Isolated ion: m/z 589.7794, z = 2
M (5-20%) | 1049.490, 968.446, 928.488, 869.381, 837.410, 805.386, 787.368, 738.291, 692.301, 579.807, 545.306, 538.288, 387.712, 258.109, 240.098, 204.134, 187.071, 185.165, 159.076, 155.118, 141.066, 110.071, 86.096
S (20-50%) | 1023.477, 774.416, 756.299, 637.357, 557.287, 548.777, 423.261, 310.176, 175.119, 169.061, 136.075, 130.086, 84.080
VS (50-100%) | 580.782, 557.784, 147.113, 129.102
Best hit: [Acetyl]-GSAM[Oxidation]HVDLYK, probability 85%
PTMs: acetylation on the N-terminus and oxidation on M4 | Precursor mass error: +0.4 ppm | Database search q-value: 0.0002 | Stretches of unproven order: G1-S2
Peak identities: y1 at 147.11, y2 at 310.18, y3 at 423.26, y4 at 538.29, y5 at 637.36, y6 at 774.42, y6++ at 387.71, b2 at 187.07, b3 at 258.11, b7 at 756.30, b8 at 869.38, y1-H2O at 129.10, y1-NH3 at 130.09, y8-CH4SO at 928.49, b2-H2O at 169.06, b3-H2O at 240.10, b7-CH4SO at 692.30, b7-H2O at 738.29, b8-CH4SO at 805.39, b9-CH4SO at 968.45, a2 at 159.08, parent-CH4SO++ at 557.78, immonium K-NH3 at 84.08, immonium L/I at 86.10, immonium H at 110.07, immonium Y at 136.08

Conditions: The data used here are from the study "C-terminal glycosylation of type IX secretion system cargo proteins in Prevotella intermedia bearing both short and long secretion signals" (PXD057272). Species sampled: Prevotella intermedia ATCC 25611 = DSM 20706. Digestion protease: trypsin. Data were collected on Orbitrap Fusion Lumos.